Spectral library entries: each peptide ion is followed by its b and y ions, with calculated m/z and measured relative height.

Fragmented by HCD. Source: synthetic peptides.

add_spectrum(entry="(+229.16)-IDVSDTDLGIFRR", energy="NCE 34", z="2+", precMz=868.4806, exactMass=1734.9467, mzs=[175.12, 331.22, 343.25, 381.24, 458.28, 478.29, 489.28, 557.35, 591.37, 639.84, 644.38, 648.39, 759.41, 761.48, 781.42, 860.46, 876.51, 975.48, 977.55, 1088.57, 1092.58, 1145.59, 1179.61, 1258.67, 1278.68, 1393.71, 1405.74, 1561.84], intensities=[100, 6, 31, 8, 98, 2, 5, 19, 2, 10, 11, 3, 52, 36, 14, 31, 3, 67, 15, 9, 1, 28, 3, 10, 7, 3, 8, 18], assignment=["y1", "y2", "b1", "y6²⁺", "b2", "y3", "y8²⁺", "b3", "y4", "y11²⁺", "b4", "y5", "b5", "y6", "b12²⁺", "b6", "y7", "b7", "y8", "b8", "y9", "b9", "y10", "b10", "y11", "y12", "b11", "b12"])

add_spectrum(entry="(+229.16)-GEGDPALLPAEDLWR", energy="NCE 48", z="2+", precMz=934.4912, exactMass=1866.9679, mzs=[175.12, 287.19, 361.20, 416.23, 473.26, 474.28, 588.28, 685.34, 756.37, 869.46, 886.44, 982.54, 999.53, 1280.70], intensities=[74, 24, 14, 25, 15, 39, 100, 9, 26, 9, 5, 2, 1, 5], assignment=["y1", "b1", "y2", "b2", "b3", "y3", "b4", "b5", "b6", "b7", "y7", "b8", "y8", "y11"])

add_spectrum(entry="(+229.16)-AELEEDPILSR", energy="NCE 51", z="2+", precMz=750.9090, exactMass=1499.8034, mzs=[175.12, 262.15, 301.21, 375.24, 430.25, 488.32, 543.33, 585.37, 672.38, 801.42, 916.45, 1013.50], intensities=[73, 19, 54, 12, 100, 4, 40, 66, 41, 14, 29, 1], assignment=["y1", "y2", "b1", "y3", "b2", "y4", "b3", "y5", "b4", "b5", "b6", "b7"])

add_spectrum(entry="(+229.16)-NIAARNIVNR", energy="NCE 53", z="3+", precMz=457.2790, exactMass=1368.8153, mzs=[175.12, 289.16, 344.21, 378.24, 388.23, 435.26, 457.30, 501.31, 528.33, 599.37, 615.36, 755.47], intensities=[46, 10, 100, 20, 16, 16, 50, 7, 31, 10, 8, 1], assignment=["y1", "y2", "b1", "b5²⁺", "y3", "b6²⁺", "b2", "y4", "b3", "b4", "y5", "b5"])

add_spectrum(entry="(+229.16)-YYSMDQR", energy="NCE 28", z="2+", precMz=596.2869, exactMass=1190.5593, mzs=[175.12, 303.18, 393.23, 556.30, 636.28, 643.33, 774.37, 799.34, 889.40, 1017.45], intensities=[4, 100, 5, 3, 1, 3, 3, 2, 74, 2], assignment=["y1", "y2", "b1", "b2", "y5", "b3", "b4", "y6", "b5", "b6"])